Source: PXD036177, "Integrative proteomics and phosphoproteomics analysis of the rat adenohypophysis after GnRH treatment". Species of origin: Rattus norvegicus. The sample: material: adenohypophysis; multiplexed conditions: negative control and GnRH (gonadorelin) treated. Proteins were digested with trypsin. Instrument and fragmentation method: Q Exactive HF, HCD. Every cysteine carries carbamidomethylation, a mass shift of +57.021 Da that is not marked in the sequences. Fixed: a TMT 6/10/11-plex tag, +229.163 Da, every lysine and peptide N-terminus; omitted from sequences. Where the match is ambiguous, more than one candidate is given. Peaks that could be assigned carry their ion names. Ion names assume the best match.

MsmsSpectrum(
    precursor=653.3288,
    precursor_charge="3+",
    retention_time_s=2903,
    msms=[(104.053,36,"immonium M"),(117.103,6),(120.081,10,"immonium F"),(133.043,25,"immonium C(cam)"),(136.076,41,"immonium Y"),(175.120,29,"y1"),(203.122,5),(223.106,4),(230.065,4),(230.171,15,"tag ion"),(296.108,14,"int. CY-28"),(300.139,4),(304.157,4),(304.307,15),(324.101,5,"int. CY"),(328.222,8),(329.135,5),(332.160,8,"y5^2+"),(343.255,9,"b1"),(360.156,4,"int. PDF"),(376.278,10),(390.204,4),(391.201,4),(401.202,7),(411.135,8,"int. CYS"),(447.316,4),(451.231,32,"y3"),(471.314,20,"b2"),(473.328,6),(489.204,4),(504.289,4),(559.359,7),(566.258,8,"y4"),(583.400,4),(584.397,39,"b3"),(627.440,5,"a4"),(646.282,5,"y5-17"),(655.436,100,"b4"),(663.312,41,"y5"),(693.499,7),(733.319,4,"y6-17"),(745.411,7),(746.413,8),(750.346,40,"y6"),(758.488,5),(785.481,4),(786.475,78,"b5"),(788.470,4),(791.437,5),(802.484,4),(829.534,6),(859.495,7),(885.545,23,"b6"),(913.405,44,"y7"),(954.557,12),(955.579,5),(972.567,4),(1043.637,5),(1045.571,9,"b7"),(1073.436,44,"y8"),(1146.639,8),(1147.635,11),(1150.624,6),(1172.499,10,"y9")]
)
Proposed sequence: LQLAMVCYSPDFER, 0.99
Mods: only the fixed ones | Elemental formula: C84[13C]4H137N20[15N]O25S2 | Calculated monoisotopic mass: 1956.9640 Da | Explained intensity: 76% | Cleavages seen: 12 of 13 | Stretches of unproven order: F12-E13